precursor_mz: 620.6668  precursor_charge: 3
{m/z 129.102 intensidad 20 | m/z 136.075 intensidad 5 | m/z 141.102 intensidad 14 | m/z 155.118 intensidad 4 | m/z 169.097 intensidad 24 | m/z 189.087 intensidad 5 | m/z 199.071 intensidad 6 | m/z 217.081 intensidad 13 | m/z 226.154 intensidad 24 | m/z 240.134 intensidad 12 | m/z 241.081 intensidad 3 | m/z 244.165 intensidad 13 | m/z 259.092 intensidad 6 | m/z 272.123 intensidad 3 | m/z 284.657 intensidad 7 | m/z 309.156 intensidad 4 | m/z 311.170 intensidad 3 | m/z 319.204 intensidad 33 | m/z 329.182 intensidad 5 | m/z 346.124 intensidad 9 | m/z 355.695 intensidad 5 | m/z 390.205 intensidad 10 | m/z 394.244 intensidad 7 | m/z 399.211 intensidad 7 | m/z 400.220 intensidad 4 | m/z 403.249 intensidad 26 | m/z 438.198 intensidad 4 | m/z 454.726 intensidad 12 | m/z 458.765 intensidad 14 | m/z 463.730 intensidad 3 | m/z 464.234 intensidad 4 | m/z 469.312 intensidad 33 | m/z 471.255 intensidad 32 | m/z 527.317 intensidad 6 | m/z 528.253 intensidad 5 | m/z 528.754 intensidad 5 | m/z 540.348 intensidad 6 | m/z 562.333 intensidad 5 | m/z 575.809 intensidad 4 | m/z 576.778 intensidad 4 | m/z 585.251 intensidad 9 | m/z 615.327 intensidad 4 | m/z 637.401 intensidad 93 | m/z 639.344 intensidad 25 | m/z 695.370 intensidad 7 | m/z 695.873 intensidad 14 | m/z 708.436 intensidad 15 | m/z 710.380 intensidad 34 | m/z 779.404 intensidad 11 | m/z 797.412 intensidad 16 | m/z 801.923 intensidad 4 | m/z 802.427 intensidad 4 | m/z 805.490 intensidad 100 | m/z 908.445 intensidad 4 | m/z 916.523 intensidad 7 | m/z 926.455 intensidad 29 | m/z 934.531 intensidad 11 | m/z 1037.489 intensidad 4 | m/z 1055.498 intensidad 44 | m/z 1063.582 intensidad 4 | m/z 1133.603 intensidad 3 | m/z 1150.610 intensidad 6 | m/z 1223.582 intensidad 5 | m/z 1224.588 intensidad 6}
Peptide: KEAAAPAASEEPAPAPKPK [99%]
Chemical formula: C82H134N22O27 | Calculated mass: 1858.9789 Da | Mass error: -0.2 ppm | Bond coverage: 15 of 18 | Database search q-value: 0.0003 | From protein: Translation elongation factor EF1B gamma (CAM1, A0A1D8PKC3) | Taxon: Candida albicans | Measured neutral mass: 1858.979 Da | Order not fixed by the main ion series: K1-E2, P16-K17, P18-K19
Peaks accounted for:
{m/z 129.102 intensidad 20 (y1-H2O) | m/z 136.075 intensidad 5 (?) | m/z 141.102 intensidad 14 (internal-AP-CO) | m/z 155.118 intensidad 4 (?) | m/z 169.097 intensidad 24 (internal-AP) | m/z 189.087 intensidad 5 (internal-SE-CO) | m/z 199.071 intensidad 6 (internal-SE-H2O) | m/z 217.081 intensidad 13 (internal-SE) | m/z 226.154 intensidad 24 (y2-H2O) | m/z 240.134 intensidad 12 (b2-H2O) | m/z 241.081 intensidad 3 (internal-EE-H2O) | m/z 244.165 intensidad 13 (y2) | m/z 259.092 intensidad 6 (internal-EE) | m/z 272.123 intensidad 3 (internal-EAA) | m/z 284.657 intensidad 7 (b6++) | m/z 309.156 intensidad 4 (?) | m/z 311.170 intensidad 3 (b3-H2O) | m/z 319.204 intensidad 33 (y6++) | m/z 329.182 intensidad 5 (b3) | m/z 346.124 intensidad 9 (internal-SEE) | m/z 355.695 intensidad 5 (b8++) | m/z 390.205 intensidad 10 (b9-H2O++) | m/z 394.244 intensidad 7 (internal-PAPK) | m/z 399.211 intensidad 7 (b9++) | m/z 400.220 intensidad 4 (b4) | m/z 403.249 intensidad 26 (y8++) | m/z 438.198 intensidad 4 (?) | m/z 454.726 intensidad 12 (b10-H2O++) | m/z 458.765 intensidad 14 (y9-H2O++) | m/z 463.730 intensidad 3 (b10++) | m/z 464.234 intensidad 4 (b10++ isotope) | m/z 469.312 intensidad 33 (y4) | m/z 471.255 intensidad 32 (b5) | m/z 527.317 intensidad 6 (?) | m/z 528.253 intensidad 5 (b11++) | m/z 528.754 intensidad 5 (b11++ isotope) | m/z 540.348 intensidad 6 (y5) | m/z 562.333 intensidad 5 (internal-PAPAPK) | m/z 575.809 intensidad 4 (y11++) | m/z 576.778 intensidad 4 (b12++) | m/z 585.251 intensidad 9 (internal-PAASEE) | m/z 615.327 intensidad 4 (?) | m/z 637.401 intensidad 93 (y6) | m/z 639.344 intensidad 25 (b7) | m/z 695.370 intensidad 7 (y14++) | m/z 695.873 intensidad 14 (?) | m/z 708.436 intensidad 15 (y7) | m/z 710.380 intensidad 34 (b8) | m/z 779.404 intensidad 11 (b9-H2O) | m/z 797.412 intensidad 16 (b9) | m/z 801.923 intensidad 4 (y17++) | m/z 802.427 intensidad 4 (y17++ isotope) | m/z 805.490 intensidad 100 (y8) | m/z 908.445 intensidad 4 (b10-H2O) | m/z 916.523 intensidad 7 (y9-H2O) | m/z 926.455 intensidad 29 (b10) | m/z 934.531 intensidad 11 (y9) | m/z 1037.489 intensidad 4 (b11-H2O) | m/z 1055.498 intensidad 44 (b11) | m/z 1063.582 intensidad 4 (y10) | m/z 1133.603 intensidad 3 (?) | m/z 1150.610 intensidad 6 (y11) | m/z 1223.582 intensidad 5 (b13) | m/z 1224.588 intensidad 6 (b13 isotope)}

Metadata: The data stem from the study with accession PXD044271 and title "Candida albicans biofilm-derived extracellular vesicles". The origin of the sample is Candida albicans. Biofilm EVs (20 µg protein) lysed in SDS with sonication, TCA precipitated, SP3 bead cleanup, DTT/IAA, Trypsin/Lys-C digestion; nanoLC (PepMap C18) coupled to Q Exactive, data-dependent MS/MS, Mascot search against Swiss-Prot Fungi. The sample: strain: SC5314; material: biofilm-derived extracellular vesicles; medium: RPMI 1640 with HEPES; time: 48 h biofilm growth. Digest: trypsin. MS used: Q Exactive HF.